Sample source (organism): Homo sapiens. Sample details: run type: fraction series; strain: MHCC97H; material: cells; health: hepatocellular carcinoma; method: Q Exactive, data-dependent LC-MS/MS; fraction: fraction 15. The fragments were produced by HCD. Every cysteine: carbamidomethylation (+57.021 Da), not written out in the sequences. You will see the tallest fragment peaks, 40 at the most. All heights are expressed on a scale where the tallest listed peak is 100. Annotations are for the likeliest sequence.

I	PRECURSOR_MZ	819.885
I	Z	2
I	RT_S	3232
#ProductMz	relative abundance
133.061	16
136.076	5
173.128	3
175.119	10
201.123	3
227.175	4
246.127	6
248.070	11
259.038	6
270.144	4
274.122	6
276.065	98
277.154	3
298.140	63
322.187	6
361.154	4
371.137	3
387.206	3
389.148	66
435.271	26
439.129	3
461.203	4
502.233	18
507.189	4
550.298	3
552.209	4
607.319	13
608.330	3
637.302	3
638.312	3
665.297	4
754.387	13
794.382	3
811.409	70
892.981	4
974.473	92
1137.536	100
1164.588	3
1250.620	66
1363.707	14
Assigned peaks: 175.119 y1; 322.187 y2; 435.271 y3; 550.298 y4; 607.319 y5; 754.387 y6; 811.409 y7; 974.473 y8; 1137.536 y9; 1250.620 y10; 1363.707 y11; 276.065 b2; 389.148 b3; 502.233 b4; 665.297 b5; 794.382 y7-NH3; 371.137 b3-H2O; 248.070 a2; 361.154 a3; 637.302 a5; 227.175 IL internal; 246.127 CI-CO internal; 274.122 CI internal; 277.154 LY internal; 387.206 CIL internal; 136.076 imm(Y)
Peptide call: DCILYYGFGDIFR (prob. 99%)
Elemental formula: C77H107N17O21S; Theoretical neutral mass: 1637.7548 Da; Explained intensity: 84%; Cleavages seen: 11 of 12; Protein match: ATP-dependent DNA helicase Q1 (RECQL, P46063); Position in protein: 413-425; Species: Homo sapiens; Measured neutral mass: 1637.755 Da